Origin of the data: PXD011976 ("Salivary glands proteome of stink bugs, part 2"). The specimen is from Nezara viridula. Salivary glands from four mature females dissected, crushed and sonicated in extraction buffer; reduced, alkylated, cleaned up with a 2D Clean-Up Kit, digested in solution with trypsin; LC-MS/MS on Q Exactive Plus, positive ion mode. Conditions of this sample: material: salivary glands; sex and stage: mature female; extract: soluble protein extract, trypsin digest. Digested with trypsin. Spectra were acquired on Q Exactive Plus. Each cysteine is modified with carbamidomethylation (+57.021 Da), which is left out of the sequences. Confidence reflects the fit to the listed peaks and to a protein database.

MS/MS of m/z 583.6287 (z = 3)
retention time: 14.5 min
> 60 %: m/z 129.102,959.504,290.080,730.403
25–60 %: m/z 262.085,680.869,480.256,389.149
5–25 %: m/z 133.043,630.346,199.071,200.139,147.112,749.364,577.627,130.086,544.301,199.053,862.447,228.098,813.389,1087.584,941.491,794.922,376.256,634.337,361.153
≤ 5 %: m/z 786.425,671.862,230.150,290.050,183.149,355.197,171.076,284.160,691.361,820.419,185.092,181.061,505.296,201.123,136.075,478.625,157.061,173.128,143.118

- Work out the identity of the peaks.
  {"147.112": "y1 +K", "376.256": "y3 +TK", "505.296": "y4 +E", "634.337": "y5 +E", "749.364": "y6 +D", "862.447": "y7 +L", "959.504": "y8 +P", "480.256": "y8++", "1087.584": "y9 +K", "544.301": "y9++", "630.346": "y11++ +TA", "680.869": "y12++ +T", "730.403": "y13++ +V", "794.922": "y14++ +E", "290.080": "b2 +CE", "389.149": "b3 +V", "129.102": "y1-H2O", "130.086": "y1-NH3", "941.491": "y8-H2O", "671.862": "y12-H2O++", "133.043": "a1", "262.085": "a2", "361.153": "a3", "577.627": "precursor-H2O+++", "173.128": "int. VT-CO", "200.139": "int. AK", "201.123": "int. VT", "230.150": "int. TK"}

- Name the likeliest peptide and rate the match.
  CEVTTAKPLDEETKK (confident, 99%)

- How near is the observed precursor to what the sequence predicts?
  The mass error is -1.1 ppm, as the calculated m/z is 583.6293.